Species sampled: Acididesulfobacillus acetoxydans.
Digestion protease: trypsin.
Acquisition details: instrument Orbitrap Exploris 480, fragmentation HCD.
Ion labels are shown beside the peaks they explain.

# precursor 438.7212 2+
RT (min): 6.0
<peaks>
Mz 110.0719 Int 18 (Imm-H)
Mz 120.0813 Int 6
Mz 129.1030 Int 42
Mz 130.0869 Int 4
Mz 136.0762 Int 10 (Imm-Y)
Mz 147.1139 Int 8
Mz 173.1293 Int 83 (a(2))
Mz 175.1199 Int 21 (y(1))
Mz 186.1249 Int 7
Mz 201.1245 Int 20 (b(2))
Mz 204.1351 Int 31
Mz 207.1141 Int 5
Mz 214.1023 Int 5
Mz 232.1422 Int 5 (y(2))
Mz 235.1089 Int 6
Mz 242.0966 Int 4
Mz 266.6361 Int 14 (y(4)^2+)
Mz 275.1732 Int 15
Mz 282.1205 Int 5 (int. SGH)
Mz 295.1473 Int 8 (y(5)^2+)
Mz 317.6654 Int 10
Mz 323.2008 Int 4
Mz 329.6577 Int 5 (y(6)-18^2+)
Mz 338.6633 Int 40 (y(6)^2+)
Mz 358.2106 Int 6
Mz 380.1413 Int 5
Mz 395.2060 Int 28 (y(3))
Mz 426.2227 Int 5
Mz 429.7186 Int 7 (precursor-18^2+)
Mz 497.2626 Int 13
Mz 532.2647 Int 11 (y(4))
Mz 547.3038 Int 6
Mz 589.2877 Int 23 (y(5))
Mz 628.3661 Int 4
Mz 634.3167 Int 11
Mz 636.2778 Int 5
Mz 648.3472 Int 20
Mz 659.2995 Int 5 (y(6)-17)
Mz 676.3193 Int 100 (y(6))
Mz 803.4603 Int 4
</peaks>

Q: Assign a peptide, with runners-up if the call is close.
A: SLSGHYGR
Match probability: 99%

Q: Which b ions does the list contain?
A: b2.

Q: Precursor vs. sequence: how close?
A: The calculated value is m/z 438.7198, and the resulting error is +3.3 ppm.

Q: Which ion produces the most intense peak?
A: m/z 676.3193 is labelled y(6), which refers to the last 6 residues (SGHYGR), charge 1+.

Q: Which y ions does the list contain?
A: y1, y2, y3, y4, y5 and y6.